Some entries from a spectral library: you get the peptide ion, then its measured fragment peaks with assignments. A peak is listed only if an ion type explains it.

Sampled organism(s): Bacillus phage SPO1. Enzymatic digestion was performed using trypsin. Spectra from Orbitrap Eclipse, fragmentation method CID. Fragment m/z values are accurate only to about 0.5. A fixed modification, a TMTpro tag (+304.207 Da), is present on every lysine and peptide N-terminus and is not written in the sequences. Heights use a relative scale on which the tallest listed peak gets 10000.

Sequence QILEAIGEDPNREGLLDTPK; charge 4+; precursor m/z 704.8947
mz:451.12 ab:919 [y1]
mz:548.13 ab:2886 [y2 or y12-NH3+++]
mz:757.31 ab:10000 [b18+++ or y18+++]
mz:914.29 ab:1764 [b14++ or y14-H2O++]
mz:1027.10 ab:756 [b16++]
mz:1135.54 ab:1049 [b18++]
Assignment confidence: very high, 99%